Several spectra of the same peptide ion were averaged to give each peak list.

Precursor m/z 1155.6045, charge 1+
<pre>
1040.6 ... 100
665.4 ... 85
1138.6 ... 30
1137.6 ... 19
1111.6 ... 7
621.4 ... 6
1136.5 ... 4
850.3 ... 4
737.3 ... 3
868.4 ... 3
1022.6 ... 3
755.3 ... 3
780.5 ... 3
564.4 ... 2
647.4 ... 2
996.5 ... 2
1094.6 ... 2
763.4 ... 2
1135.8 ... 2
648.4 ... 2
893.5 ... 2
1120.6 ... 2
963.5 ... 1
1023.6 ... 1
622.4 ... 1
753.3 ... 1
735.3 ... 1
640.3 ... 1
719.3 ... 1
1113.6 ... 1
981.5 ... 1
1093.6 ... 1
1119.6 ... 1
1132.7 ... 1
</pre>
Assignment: DFIDTYLLR
Reliability: 99%
Other contenders: -
Mods: none
Peak assignments: 564.4: y4 | 665.4: y5 | 737.3: b6-H2O | 755.3: b6 | 780.5: y6 | 850.3: b7-H2O | 868.4: b7 | 1040.6: y8 | 1137.6: precursor-H2O | 1138.6: precursor-NH3

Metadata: Source species: Rattus norvegicus. Ion dissociation was performed by CID. Fragment m/z values are accurate only to about 0.5.